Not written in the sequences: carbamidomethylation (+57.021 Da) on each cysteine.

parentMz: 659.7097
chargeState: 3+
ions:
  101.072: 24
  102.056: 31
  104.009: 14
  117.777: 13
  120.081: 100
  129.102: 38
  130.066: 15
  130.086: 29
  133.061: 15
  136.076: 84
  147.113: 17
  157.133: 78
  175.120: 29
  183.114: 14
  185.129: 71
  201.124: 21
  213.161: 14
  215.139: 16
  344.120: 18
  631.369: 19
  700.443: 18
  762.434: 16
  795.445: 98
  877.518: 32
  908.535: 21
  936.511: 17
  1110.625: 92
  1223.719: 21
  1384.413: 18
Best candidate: LALDNNLITTINNLGHLK
Confidence in the match: 90%
PTMs: none
Elemental formula: C87H149N25O27
Calculated mass: 1976.1055 Da
Precursor error: +0.9 ppm
Explained intensity: 50%
Backbone bonds with an ion: 6 of 17
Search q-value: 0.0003
Species: Trypanosoma brucei
Neutral mass: 1976.107 Da
Labelled peaks: 129.102 = y1-H2O | 130.086 = y1-NH3 | 147.113 = y1 | 157.133 = a2 | 185.129 = b2 | 215.139 = int(IT) | 344.120 = int(DNN) | 795.445 = y7 | 908.535 = y8 | 1110.625 = y10 | 1223.719 = y11

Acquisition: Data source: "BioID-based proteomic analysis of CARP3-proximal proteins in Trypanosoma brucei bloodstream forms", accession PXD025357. Species of origin: Trypanosoma brucei. Experimental condition: material: cells; time: bloodstream form. Proteolytic enzyme: trypsin. Which instrument? Q Exactive. Fragment peaks have been charge-reduced to 1+ wherever their charge could be determined.